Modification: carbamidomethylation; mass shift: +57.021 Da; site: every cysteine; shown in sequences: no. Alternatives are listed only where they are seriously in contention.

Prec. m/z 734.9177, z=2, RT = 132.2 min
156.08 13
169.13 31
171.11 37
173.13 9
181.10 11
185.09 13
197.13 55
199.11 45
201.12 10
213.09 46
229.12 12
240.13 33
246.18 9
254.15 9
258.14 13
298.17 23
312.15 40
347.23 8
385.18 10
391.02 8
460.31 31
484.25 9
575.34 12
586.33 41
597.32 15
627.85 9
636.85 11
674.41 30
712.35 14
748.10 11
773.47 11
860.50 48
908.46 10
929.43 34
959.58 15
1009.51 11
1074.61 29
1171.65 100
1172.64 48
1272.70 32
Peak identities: 246.18 y2, 347.23 y3, 460.31 y4, 575.34 y5, 674.41 y6, 773.47 y7, 860.50 y8, 959.58 y9, 1074.61 y10, 1171.65 y11, 586.33 y11 2+, 1272.70 y12, 636.85 y12 2+, 197.13 b2, 298.17 b3, 1009.51 b10, 627.85 y12-H2O 2+, 169.13 a2, 171.11 internal-PT-CO, 173.13 internal-TV-CO, 181.10 internal-PT-H2O, 185.09 internal-PD-CO, 199.11 internal-PT, 201.12 internal-TV, 213.09 internal-PD, 229.12 internal-DL, 312.15 internal-PDV, 597.32 internal-PDVSVV
Interpretation: VPTPDVSVVDLTVK
How sure: secure
Competing matches: none found
Modified residues: none; Calculated mass: 1467.8185 Da; Mass error: +1.6 ppm; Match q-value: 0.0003; Measured neutral mass: 1467.821 Da; Order not shown by the fragments: V1-P2, V13-K14

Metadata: Conditions of this sample: organism: marine phytoplankton community (marine metagenome); material: seawater particulate biomass on GFF filter; setting: coastal Antarctic surface ocean, shipboard incubation; treatment: unamended control. Digestion of the proteins employed trypsin. Acquired on Orbitrap Fusion.